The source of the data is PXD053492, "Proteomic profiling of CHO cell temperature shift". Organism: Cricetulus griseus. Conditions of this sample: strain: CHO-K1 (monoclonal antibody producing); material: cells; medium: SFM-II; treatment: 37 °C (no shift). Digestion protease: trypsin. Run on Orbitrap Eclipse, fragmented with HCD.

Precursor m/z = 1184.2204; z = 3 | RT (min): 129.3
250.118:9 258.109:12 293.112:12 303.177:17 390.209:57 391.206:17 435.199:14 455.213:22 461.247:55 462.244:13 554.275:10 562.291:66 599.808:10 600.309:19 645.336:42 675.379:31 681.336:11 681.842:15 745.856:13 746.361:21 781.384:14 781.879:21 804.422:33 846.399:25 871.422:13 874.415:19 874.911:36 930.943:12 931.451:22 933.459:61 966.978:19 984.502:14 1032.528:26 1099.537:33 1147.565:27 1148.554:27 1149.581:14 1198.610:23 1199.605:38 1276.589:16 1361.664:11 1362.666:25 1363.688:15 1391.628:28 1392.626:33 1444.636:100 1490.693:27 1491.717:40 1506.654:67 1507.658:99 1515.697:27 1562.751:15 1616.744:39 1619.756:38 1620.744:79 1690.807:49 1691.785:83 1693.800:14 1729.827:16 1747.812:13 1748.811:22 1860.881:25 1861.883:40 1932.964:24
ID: DYRPIPELDVYEAEGLALDDEDVEELTASQR
Probability correct: 0.99
Mods: none
Elemental formula: C153H236N38O59
Theoretical neutral mass: 3549.6635 Da
Precursor mass error: -6.8 ppm
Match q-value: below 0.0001
Protein match: DNA replication licensing factor MCM2 (Mcm2, G3H7V9)
Residues: 81-111
Neutral mass: 3549.639 Da
Order not shown by the fragments: D1-R3, P4-I5, P6-E7, Q30-R31
Ion assignments:
250.118 9 unknown
258.109 12 int. AEG
293.112 12 int. YE
303.177 17 y2
390.209 57 y3
391.206 17 unknown
435.199 14 b3
455.213 22 int. PELD
461.247 55 y4
462.244 13 unknown
554.275 10 unknown
562.291 66 y5
599.808 10 b10^2
600.309 19 unknown
645.336 42 b5
675.379 31 y6
681.336 11 b11^2
681.842 15 b11^2 13C
745.856 13 b12^2
746.361 21 b12^2 13C
781.384 14 b13^2
781.879 21 b13^2 13C
804.422 33 y7
846.399 25 unknown
871.422 13 b7
874.415 19 b15^2
874.911 36 b15^2 13C
930.943 12 b16^2
931.451 22 b16^2 13C
933.459 61 y8
966.978 19 unknown
984.502 14 b8
1032.528 26 y9
1099.537 33 b9
1147.565 27 y10
1148.554 27 unknown
1149.581 14 unknown
1198.610 23 b10
1199.605 38 unknown
1276.589 16 y11
1361.664 11 b11
1362.666 25 unknown
1363.688 15 unknown
1391.628 28 y12
1392.626 33 y12 13C
1444.636 100 unknown
1490.693 27 b12
1491.717 40 unknown
1506.654 67 y13
1507.658 99 y13 13C
1515.697 27 unknown
1562.751 15 unknown
1616.744 39 unknown
1619.756 38 y14
1620.744 79 unknown
1690.807 49 b14
1691.785 83 unknown
1693.800 14 unknown
1729.827 16 b15-H2O
1747.812 13 b15
1748.811 22 b15 13C
1860.881 25 b16
1861.883 40 b16 13C
1932.964 24 unknown